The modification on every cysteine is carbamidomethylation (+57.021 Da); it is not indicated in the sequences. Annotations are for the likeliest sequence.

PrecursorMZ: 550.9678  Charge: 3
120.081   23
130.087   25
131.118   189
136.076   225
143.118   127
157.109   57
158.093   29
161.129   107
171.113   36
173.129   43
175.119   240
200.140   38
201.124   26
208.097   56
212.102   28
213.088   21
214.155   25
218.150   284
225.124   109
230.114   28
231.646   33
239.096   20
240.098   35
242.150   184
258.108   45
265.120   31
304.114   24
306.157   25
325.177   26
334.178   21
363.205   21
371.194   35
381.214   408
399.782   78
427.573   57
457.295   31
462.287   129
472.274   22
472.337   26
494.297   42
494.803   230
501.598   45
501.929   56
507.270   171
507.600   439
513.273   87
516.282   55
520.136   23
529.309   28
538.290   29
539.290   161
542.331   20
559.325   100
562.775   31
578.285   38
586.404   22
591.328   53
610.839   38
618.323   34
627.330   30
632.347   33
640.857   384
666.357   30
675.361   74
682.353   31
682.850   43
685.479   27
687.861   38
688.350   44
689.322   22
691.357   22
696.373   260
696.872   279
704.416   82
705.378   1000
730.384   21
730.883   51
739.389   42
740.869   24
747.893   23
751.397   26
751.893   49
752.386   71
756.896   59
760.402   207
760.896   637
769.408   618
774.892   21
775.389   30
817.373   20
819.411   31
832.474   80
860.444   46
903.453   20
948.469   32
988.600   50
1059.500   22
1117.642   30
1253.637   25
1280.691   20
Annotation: y1 175.12, y2 306.16, y3 462.29, y3^2 231.65, y4 591.33, y5 704.42, y6 832.47, y7 988.60, y7^2 494.80, y8 1117.64, y8^2 559.33, y9^2 640.86, y9^3 427.57, y10^2 705.38, y11^2 769.41, y11^3 513.27, b2 242.15, b3 371.19, y1-H2O 157.11, y1-NH3 158.09, y9-NH3^2 632.35, y10-H2O^2 696.37, y11-H2O^2 760.40, y11-NH3^2 760.90, b2-NH3 225.12, b11-NH3^2 730.38, a2 214.16, internal-QE-CO 230.11, internal-QE-H2O 240.10, internal-QE 258.11, internal-EYEK(+28.03) 578.29, immonium Y 136.08, y10-H2O^2 isotope 696.87
Matches:
1) IQEYEK(+28.03)QLEK(+28.03)MR | good
Precursor mass error: +0.3 ppm | Share of listed intensity explained: 58% | Cleavages seen: 11 of 11 | Taxon: Mus musculus | Measured neutral mass: 1649.882 Da | Order not shown by the fragments: none

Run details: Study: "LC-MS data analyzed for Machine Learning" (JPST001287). This one is from Mus musculus. Experimental condition: strain: C57BL/6; material: liver; health: healthy adult male; extract: tryptic and Lys-C peptides; mix: light and heavy dimethyl-labelled liver digest 1:1. The protease here was trypsin. Mass spectrometer: Q Exactive.